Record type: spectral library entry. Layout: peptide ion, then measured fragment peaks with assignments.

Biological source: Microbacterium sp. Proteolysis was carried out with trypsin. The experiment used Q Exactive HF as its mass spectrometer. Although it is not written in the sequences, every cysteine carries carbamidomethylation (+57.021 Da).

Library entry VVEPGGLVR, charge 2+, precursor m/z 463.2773
(70.066,24) [imm(P)]
(72.081,84) [imm(V)]
(74.662,3)
(84.081,3)
(86.097,20) [imm(L/I)]
(91.058,3)
(102.055,4) [imm(E)]
(110.072,10)
(120.081,4)
(129.103,4)
(136.076,30)
(169.134,4)
(171.113,3) [internal GL]
(171.149,100) [a2]
(175.119,28) [y1]
(181.098,3)
(185.093,3)
(193.098,2)
(199.144,64) [b2]
(209.092,14)
(221.092,18)
(229.119,4) [internal VE]
(274.188,9) [y2]
(323.136,3)
(325.188,3) [internal PGGL]
(328.186,3) [b3]
(359.027,3)
(360.032,14)
(430.092,4)
(438.257,5)
(501.314,24) [y5]
(536.319,3)
(598.367,84) [y6]
(633.373,8)
(634.376,11)
(642.396,10)
(656.374,3)
(727.411,26) [y7]
(762.438,8)
(826.482,3) [y8]
Match confidence: almost certain